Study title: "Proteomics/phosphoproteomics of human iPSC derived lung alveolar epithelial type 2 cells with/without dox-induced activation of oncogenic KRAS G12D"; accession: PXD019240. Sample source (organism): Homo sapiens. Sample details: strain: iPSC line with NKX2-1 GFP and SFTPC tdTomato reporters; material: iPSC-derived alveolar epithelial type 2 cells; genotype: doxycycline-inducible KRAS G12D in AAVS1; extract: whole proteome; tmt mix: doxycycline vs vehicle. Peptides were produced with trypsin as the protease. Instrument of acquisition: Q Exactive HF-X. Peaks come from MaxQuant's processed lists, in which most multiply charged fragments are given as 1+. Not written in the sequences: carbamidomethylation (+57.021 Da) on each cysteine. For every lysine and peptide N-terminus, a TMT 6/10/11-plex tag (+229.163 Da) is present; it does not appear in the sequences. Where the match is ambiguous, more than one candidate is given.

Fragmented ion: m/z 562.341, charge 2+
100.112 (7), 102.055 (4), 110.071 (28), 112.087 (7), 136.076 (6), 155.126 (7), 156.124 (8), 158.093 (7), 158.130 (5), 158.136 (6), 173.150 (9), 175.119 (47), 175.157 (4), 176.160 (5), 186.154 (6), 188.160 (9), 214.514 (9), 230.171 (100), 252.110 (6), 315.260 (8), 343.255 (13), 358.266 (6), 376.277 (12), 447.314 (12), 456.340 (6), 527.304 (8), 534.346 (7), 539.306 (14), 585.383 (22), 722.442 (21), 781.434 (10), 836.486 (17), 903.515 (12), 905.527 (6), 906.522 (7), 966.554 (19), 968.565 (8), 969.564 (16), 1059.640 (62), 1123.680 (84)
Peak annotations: 175.12 [y(1) +R], 539.31 [y(4) +HNI], 781.43 [y(6) +IE], 343.26 [b(1) +I], 456.34 [b(2) +I], 585.38 [b(3) +E], 722.44 [b(4) +H], 836.49 [b(5) +N], 158.09 [y(1)-NH3], 315.26 [a(1)], 1123.68 [precursor], 102.06 [immonium E], 110.07 [immonium H], 112.09 [immonium R-NH3], 230.17 [cleaved tag]
Proposed peptide: IIEHNIR
Probability: 99%
Modifications: only the fixed ones
Chemical formula: C47[13C]4H87N14[15N]O13
Share of listed intensity explained: 60%
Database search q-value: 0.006
Protein match: Protein polybromo-1 (PBRM1, Q86U86)
Protein positions: 570-576
Precursor neutral mass: 1122.667 Da